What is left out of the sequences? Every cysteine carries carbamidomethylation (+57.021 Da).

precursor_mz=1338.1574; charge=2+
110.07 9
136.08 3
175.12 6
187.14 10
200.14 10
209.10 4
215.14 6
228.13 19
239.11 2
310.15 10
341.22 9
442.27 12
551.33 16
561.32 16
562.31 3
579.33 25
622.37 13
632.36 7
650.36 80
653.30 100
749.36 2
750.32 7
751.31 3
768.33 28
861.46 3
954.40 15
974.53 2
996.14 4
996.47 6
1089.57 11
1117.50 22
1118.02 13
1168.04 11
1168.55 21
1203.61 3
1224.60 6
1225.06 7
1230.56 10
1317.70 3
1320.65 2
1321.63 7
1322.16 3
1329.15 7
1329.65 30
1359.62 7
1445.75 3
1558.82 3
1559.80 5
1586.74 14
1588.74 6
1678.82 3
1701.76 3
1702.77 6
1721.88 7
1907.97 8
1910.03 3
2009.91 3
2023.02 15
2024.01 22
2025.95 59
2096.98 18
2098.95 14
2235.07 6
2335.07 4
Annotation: {"110.07": "imm. H", "136.08": "imm. Y", "175.12": "y(1)", "187.14": "int. IT-CO", "200.14": "a(2)", "209.10": "int. HA", "215.14": "int. IT", "228.13": "b(2)", "239.11": "int. TH", "310.15": "int. THA", "341.22": "b(3)", "442.27": "b(4)", "551.33": "a(5)", "561.32": "b(5)-H2O", "579.33": "b(5)", "622.37": "a(6)", "632.36": "b(6)-H2O", "650.36": "b(6)", "653.30": "y(5)", "750.32": "y(6)-H2O", "751.31": "y(6)-NH3", "768.33": "y(6)", "861.46": "b(8)", "954.40": "y(7)", "974.53": "b(9)", "1089.57": "b(10)", "1117.50": "y(18)^2", "1168.04": "y(19)^2", "1168.55": "y(19)^2 13C", "1203.61": "b(11)", "1224.60": "y(20)^2", "1230.56": "y(9)", "1329.15": "precursor-H2O^2", "1329.65": "precursor-NH3^2", "1359.62": "y(10)", "1445.75": "b(13)", "1558.82": "b(14)", "1586.74": "y(12)", "1701.76": "y(13)", "1721.88": "b(15)", "1907.97": "b(16)", "2023.02": "b(17)", "2024.01": "b(17) 13C", "2025.95": "y(16)", "2096.98": "y(17)", "2335.07": "y(19)"}
Peptide candidates:
#1 NIITHAPNLDNIELYWN(deam)SYNNR (confident, 98%)
Modifications: deamidation on N17; Monoisotopic mass: 2674.2776 Da; Share of listed intensity explained: 88%; Bonds covered: 16 of 21; Source protein: Protein NDRG2 (NDRG2, Q9UN36); Position in protein: 219-240; Species: Homo sapiens; Precursor neutral mass: 2674.300 Da; Order taken from the database: N1-I2, P7-N8, S18-N21

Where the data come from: In terms of species, the sample is from Homo sapiens. Proteins were proteolysed with trypsin. Fragmentation = HCD.